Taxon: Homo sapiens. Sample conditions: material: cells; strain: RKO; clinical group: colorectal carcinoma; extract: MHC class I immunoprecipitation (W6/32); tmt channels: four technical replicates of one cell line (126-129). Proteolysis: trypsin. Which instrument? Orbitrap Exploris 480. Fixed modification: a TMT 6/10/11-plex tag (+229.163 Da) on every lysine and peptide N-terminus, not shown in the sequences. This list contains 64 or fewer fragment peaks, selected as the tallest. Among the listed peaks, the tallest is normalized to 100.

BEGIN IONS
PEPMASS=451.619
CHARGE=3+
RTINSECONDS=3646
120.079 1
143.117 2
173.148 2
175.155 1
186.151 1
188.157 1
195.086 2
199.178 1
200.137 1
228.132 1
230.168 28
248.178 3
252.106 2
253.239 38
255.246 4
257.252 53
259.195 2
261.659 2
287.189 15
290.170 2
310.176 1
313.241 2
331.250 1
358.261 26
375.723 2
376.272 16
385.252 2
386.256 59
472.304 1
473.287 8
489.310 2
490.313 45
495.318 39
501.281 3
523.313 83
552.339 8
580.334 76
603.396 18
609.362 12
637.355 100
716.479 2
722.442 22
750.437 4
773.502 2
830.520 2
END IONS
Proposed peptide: GVHGGILNK
Conf.: 50%
Lower-ranked matches: GVHGGLINK, 50%
Observed mass: 1351.835 Da
Peak assignments (best match):
* 376.272 = y1 +K
* 490.313 = y2 +N
* 603.396 = y3 +L
* 716.479 = y4 +I
* 773.502 = y5 +G
* 830.520 = y6 +G
* 287.189 = b1 +G
* 386.256 = b2 +V
* 523.313 = b3 +H
* 580.334 = b4 +G
* 637.355 = b5 +G
* 750.437 = b6 +I
* 375.723 = b6^2
* 472.304 = y2-H2O
* 473.287 = y2-NH3
* 310.176 = b5-H2O^2
* 259.195 = a1
* 358.261 = a2
* 495.318 = a3
* 552.339 = a4
* 609.362 = a5
* 722.442 = a6
* 195.086 = internal HG
* 200.137 = internal LN-CO
* 228.132 = internal LN
* 252.106 = internal HGG
* 230.168 = whole tag